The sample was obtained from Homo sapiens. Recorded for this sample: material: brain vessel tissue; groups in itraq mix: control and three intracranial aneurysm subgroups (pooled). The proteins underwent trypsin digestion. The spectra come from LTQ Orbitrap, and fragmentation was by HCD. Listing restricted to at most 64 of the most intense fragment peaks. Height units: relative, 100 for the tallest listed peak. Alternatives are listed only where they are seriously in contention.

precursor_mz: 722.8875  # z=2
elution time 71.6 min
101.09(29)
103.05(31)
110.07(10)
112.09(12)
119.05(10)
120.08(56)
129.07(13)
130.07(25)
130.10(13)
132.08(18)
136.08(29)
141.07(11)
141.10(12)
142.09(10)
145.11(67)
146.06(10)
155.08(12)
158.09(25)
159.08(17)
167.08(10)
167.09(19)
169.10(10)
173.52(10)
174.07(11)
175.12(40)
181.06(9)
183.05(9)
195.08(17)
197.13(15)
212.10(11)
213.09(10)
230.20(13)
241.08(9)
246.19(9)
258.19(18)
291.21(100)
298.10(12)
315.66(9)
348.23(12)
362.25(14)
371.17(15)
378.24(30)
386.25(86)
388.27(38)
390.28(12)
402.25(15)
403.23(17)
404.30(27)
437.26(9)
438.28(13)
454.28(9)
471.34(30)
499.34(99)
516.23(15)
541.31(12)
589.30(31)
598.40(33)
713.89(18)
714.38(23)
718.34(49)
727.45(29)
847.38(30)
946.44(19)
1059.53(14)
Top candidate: [iTRAQ4plex]-IQLVEEE[Carbamidomethyl]LDR, leaning; else [iTRAQ4plex]-IQLVEE[Carbamidomethyl]ELDR, doubtful
Same sequence; the site is what is uncertain.
Neutral mass: 1443.760 Da
Identified fragments, assuming the first:
- R-NH3 immonium, 112.09
- cleaved tag, 145.11
- y1-NH3, 158.09
- y1, 175.12
- a1, 230.20
- b1, 258.19
- b2, 386.25
- y3, 403.23
- a3, 471.34
- b3, 499.34
- y4, 589.30
- b4, 598.40
- prec-H2O^2+, 713.89
- prec-NH3^2+, 714.38
- y5, 718.34
- b5, 727.45
- y6, 847.38
- y7, 946.44
- y8, 1059.53